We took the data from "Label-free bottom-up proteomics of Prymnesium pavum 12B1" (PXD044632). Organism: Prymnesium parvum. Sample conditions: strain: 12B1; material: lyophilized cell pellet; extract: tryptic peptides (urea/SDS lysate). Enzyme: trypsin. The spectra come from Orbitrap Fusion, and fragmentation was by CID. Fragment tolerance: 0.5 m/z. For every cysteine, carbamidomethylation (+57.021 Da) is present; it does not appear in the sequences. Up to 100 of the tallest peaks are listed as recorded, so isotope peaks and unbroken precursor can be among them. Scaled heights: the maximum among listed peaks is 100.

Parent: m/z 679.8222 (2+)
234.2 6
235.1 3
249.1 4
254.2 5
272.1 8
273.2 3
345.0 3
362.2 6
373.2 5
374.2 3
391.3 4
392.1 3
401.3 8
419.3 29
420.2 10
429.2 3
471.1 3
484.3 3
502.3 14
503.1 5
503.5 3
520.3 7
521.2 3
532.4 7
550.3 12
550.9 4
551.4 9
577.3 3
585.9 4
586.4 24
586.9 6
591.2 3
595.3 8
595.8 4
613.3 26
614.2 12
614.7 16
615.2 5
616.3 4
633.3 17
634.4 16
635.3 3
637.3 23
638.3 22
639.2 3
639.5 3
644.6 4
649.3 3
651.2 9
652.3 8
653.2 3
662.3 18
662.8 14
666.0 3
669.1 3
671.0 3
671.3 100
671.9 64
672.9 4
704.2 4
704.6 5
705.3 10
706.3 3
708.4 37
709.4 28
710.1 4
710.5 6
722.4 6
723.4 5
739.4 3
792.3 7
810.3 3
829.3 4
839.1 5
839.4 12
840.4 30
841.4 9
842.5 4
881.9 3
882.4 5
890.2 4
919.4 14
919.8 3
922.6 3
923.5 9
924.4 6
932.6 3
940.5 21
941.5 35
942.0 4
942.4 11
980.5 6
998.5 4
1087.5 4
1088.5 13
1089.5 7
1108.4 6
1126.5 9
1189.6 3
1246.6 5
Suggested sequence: IGTFTMASMGQSK
Certainty: secure
Modified residues: none | Formula: C57H95N15O19S2 | Precursor error: -5.3 ppm | Intensity explained: 27% | Backbone bonds with an ion: 8 of 12 | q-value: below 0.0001 | Residues the ladder does not order: I1-G2, F4-T5, M9-G10, S12-K13
Marked peaks:
234.2	y2
254.2	b3-H2O
272.1	b3
362.2	y3
391.3	a4
401.3	b4-H2O or y4-H2O
419.3	y4 or b4
502.3	b5-H2O
503.1	b5-H2O iso1
520.3	b5
521.2	b5 iso1
550.3	y5
595.3	y11++
633.3	b6-H2O
637.3	y6
651.2	b6
708.4	y7
722.4	b7
839.4	y8
923.5	y9-NH3
924.4	y9-NH3 iso1
940.5	y9 or b9
1087.5	y10